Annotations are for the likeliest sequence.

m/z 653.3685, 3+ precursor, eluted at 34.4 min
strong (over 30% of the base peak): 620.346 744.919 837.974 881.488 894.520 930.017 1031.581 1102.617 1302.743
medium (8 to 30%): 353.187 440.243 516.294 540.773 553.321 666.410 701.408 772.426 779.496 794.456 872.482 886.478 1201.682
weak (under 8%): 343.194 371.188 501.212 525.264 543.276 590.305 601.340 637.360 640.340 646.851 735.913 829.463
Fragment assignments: 353.187 = b4-H2O | 371.188 = b4 | 440.243 = y4 | 516.294 = y9 2+ | 553.321 = y5 | 590.305 = b12 2+ | 601.340 = y11 2+ | 620.346 = y18 3+ | 646.851 = b13 2+ | 666.410 = y6 | 701.408 = y13 2+ | 735.913 = y14-H2O 2+ | 744.919 = y14 2+ | 779.496 = y7 | 794.456 = y15 2+ | 829.463 = y16-NH3 2+ | 837.974 = y16 2+ | 872.482 = y17-H2O 2+ | 881.488 = y17 2+ | 894.520 = y8 | 930.017 = y18 2+ | 1031.581 = y9 | 1102.617 = y10 | 1201.682 = y11 | 1302.743 = y12
Candidate: VPSSVSVTVAHDLLLAGHR [99%]
Modifications: none
Intensity explained: 92%
Backbone bonds with an ion: 15 of 18
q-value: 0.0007
Measured neutral mass: 1957.084 Da

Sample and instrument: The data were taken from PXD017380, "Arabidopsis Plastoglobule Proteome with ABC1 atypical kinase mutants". Sample: Arabidopsis thaliana. Proteins were digested with trypsin. Which instrument? Q Exactive.